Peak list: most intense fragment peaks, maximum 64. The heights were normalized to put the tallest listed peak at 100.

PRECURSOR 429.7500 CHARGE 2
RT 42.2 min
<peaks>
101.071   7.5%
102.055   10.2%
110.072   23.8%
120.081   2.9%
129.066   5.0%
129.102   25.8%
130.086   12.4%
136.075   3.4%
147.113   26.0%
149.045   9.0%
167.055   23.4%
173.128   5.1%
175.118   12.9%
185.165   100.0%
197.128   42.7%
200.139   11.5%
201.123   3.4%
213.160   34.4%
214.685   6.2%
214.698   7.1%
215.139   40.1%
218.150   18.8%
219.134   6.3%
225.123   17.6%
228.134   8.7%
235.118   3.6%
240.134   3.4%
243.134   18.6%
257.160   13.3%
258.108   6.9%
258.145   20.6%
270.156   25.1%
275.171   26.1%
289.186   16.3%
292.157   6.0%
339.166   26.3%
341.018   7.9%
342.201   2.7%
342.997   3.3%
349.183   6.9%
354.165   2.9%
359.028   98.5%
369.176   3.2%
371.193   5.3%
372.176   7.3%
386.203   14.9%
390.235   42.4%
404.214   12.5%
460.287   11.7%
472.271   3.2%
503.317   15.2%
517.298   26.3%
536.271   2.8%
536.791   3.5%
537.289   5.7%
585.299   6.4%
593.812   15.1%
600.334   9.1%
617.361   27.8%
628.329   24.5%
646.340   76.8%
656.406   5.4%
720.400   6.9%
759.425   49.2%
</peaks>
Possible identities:
1. VLELEQK	firm
PTMs: none
Elemental formula: C38H67N9O13
Mass error: -0.4 ppm
Explained intensity: 44%
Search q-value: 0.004
From protein: Cytospin-B (Specc1, Q5SXY1)
Residues: 462-468
Measured neutral mass: 857.485 Da
Stretches of unproven order: none
Marked peaks: 101.07 -> Q immonium; 102.06 -> E immonium; 129.10 -> y(1)-H2O; 130.09 -> y(1)-NH3; 147.11 -> y(1); 185.17 -> a(2); 213.16 -> b(2); 257.16 -> y(2)-H2O; 258.15 -> y(2)-NH3; 275.17 -> y(2); 342.20 -> b(3); 354.17 -> internal ELE-H2O; 371.19 -> internal LEQ; 372.18 -> internal ELE; 386.20 -> y(3)-H2O; 404.21 -> y(3); 517.30 -> y(4); 628.33 -> y(5)-H2O; 646.34 -> y(5); 759.43 -> y(6)

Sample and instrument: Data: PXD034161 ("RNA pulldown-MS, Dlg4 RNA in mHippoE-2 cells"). Taxonomy: Mus musculus. Experimental condition: strain: mHippoE-2; material: hippocampal cell line lysate; extract: RNA pulldown, streptavidin-agarose, biotin elution. The enzyme used for digestion was trypsin. Run on Q Exactive HF.